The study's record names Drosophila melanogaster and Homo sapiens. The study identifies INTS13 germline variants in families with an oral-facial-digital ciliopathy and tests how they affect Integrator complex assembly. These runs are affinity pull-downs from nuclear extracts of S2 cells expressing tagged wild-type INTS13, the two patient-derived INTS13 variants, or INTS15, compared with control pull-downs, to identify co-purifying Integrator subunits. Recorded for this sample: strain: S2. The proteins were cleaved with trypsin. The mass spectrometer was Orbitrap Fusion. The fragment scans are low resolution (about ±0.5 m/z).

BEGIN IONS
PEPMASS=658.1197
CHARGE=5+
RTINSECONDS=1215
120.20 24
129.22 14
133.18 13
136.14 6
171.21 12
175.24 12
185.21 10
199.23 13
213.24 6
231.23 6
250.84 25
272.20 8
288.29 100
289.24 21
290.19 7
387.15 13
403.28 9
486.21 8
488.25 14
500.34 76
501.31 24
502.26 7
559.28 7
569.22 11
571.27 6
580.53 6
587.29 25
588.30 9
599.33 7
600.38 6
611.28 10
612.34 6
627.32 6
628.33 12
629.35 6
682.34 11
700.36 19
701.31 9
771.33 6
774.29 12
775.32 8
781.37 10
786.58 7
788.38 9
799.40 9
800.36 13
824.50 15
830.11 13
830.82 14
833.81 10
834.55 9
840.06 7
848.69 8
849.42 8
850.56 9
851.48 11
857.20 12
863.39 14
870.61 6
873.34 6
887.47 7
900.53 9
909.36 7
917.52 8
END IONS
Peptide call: TPSSDVLVFDYTKHPSKPEPSGEC(+57.02)QPDLR (prob. 99%)
Mods: carbamidomethylation on C24; Molecular formula: C143H220N38O49S; Monoisotopic mass: 3285.5612 Da; Intensity explained: 59%; Cleavages seen: 12 of 28; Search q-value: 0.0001; From protein: Chromatin assembly factor 1 p55 subunit (Caf1-55, Q24572); Species: Drosophila melanogaster; Measured neutral mass: 3285.562 Da
Annotated peaks: 120.20: Imm-F, 136.14: Imm-Y, 171.21: a2+, 175.24: y1+, 199.23: b2+, 250.84: y4++, 288.29: y2+, 403.28: y3+, 488.25: b5+, 500.34: y4+, 501.31: y4+ 13C, 559.28: a6+, 569.22: b6-H2O+, 587.29: b6+, 588.30: b6+ 13C, 628.33: y5+, 629.35: y5+ 13C, 682.34: b7-H2O+, 700.36: b7+, 701.31: b7+ 13C, 781.37: y20+++ or b8-H2O+, 788.38: y6+, 799.40: b8+, 800.36: y14++, 840.06: y15-H2O++, 863.39: y22+++, 917.52: y7+ or y16++